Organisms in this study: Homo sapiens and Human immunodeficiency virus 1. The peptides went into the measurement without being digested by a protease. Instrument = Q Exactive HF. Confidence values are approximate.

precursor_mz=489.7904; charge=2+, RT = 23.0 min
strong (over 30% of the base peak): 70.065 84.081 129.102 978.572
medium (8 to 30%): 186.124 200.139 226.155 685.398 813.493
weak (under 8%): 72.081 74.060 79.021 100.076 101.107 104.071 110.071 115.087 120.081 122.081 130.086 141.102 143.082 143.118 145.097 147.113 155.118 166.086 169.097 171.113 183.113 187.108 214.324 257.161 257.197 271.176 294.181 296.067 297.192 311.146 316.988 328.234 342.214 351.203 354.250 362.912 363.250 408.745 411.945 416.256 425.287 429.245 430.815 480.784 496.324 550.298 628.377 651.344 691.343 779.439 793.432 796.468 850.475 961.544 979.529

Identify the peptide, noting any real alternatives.
KAKTGAAGKF [0.99]

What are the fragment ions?
imm(T) = 74.060; imm(K-NH3) = 84.081; a_1 = 101.107; imm(F) = 120.081; y_1 = 166.086; b_2-NH3 = 183.113; b_2 = 200.139; y_2 = 294.181; b_3 = 328.234; y_3 = 351.203; precursor-H2O++ = 480.784; y_6 = 550.298; b_7 = 628.377; y_7 = 651.344; b_8 = 685.398; y_8 = 779.439; b_9-NH3 = 796.468; b_9 = 813.493; y_9 = 850.475; precursor = 978.572

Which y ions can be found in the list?
y1, y2, y3, y6, y7, y8 and y9.

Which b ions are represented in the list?
b2, b3, b7, b8 and b9.

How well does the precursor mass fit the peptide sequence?
Calc. m/z 489.7902, error +0.4 ppm.

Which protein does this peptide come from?
Flap endonuclease 1 (FEN1, P39748, Homo sapiens), residues 367 to 376.